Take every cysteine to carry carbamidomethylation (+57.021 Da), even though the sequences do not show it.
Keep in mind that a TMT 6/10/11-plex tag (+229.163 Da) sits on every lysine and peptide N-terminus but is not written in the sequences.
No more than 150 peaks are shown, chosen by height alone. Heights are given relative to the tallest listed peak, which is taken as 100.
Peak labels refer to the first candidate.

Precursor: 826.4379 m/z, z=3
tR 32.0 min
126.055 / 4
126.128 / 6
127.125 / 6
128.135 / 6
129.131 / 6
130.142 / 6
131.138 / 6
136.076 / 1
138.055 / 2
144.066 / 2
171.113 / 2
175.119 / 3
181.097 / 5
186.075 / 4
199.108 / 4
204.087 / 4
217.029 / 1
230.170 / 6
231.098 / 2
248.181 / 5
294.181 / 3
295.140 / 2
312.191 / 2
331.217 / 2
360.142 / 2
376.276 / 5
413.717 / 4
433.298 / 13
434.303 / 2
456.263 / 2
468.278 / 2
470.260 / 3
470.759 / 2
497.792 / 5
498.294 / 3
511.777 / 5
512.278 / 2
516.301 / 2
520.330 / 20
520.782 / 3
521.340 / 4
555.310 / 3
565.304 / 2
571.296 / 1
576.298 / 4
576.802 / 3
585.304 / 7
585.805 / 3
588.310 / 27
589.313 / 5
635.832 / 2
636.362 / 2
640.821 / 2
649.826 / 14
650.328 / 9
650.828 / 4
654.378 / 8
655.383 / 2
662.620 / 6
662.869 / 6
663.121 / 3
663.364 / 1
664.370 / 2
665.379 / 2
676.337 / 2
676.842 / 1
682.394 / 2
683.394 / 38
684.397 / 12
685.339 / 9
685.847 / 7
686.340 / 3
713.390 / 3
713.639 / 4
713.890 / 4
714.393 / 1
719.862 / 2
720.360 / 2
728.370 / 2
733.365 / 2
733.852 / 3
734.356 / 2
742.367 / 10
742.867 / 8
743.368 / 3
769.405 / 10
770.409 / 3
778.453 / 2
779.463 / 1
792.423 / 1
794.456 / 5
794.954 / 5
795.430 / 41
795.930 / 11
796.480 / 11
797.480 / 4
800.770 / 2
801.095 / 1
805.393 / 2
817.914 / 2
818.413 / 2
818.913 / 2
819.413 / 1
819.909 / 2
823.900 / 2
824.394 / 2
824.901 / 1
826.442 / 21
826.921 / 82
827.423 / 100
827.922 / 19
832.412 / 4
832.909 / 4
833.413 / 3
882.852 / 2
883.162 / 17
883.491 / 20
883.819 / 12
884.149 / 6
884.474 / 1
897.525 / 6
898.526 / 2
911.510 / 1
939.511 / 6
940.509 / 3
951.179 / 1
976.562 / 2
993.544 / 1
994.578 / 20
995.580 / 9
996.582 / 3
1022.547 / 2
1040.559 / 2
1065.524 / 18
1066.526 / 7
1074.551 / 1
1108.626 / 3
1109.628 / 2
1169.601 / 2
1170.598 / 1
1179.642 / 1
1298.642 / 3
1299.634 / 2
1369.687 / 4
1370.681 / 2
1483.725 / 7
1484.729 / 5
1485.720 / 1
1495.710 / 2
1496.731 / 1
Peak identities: y(1) +K (376.276), y(2) +G (433.298), y(3) +S (520.330), y(4) +Y (683.394), y(5) +I (796.480), y(6) +T (897.525), y(7) +P (994.578), y(7)^2 (497.792), y(8) +N (1108.626), b(1) +T (331.217), b(2) +H (468.278), b(3) +S (555.310), b(4) +V (654.378), b(5) +N[Deamidated] (769.405), b(6)^2 +G (413.717), b(7) +I (939.511), b(7)^2 (470.260), b(8) +T (1040.559), b(8)^2 (520.782), b(9) +E (1169.601), b(9)^2 (585.304), b(10) +E (1298.642), b(10)^2 (649.826), b(11) +A (1369.687), b(11)^2 (685.339), b(12) +N (1483.725), b(12)^2 (742.367), y(4)-18 (665.379), y(7)-18 (976.562), y(18)-17^2 (1065.524), b(4)-18 (636.362), b(8)-18 (1022.547), b(8)-18^2 (511.777), b(9)-18^2 (576.298), b(10)-18^2 (640.821), b(11)-18^2 (676.337), b(12)-18^2 (733.365), b(12)-17^2 (733.852), b(14)-18^2 (832.412), a(7) (911.510), prec^3 (826.442), internal GI (171.113), internal PT-18 (181.097), internal PT (199.108), internal TE (231.098), internal PTI-18 (294.181), internal PTI (312.191), internal TEE (360.142), immonium Y (136.076), whole tag (230.170), reporter ion (126.128), reporter ion (127.125), reporter ion (128.135), reporter ion (129.131), reporter ion (130.142), reporter ion (131.138), y(2)+i (434.303), b(7)^2+i (470.759), y(7)^2+i (498.294), b(8)-18^2+i (512.278), b(9)-18^2+i (576.802), b(9)^2+i (585.805), b(10)^2+i (650.328), b(10)^2+2i (650.828), b(4)+i (655.383), b(11)-18^2+i (676.842), y(4)+i (684.397), b(12)-17^2+i (734.356), b(12)^2+i (742.867), b(12)^2+2i (743.368), b(5)+i (770.409), y(5)+i (797.480), b(14)-18^2+i (832.909), b(14)-18^2+2i (833.413), y(6)+i (898.526), b(7)+i (940.509), y(7)+i (995.580), y(7)+2i (996.582), y(8)+i (1109.628), b(9)+i (1170.598), b(10)+i (1299.634), b(11)+i (1370.681), b(12)+i (1484.729), b(12)+2i (1485.720)
Best candidate: THSVN[Deamidated]GITEEANPTIYSGK
Estimated confidence: 0.99
Modified residues: deamidation on N5
Monoisotopic mass: 2476.2851 Da
Mass error: +2.7 ppm
Matched intensity: 48%
Bonds covered: 18 of 18
Order taken from the database: none

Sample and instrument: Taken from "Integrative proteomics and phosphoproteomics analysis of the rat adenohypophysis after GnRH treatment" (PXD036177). Sample organism: Rattus norvegicus. Recorded for this sample: material: adenohypophysis; multiplexed conditions: negative control and GnRH (gonadorelin) treated. Proteins were cut into peptides with trypsin. Run on Q Exactive HF, fragmented with HCD.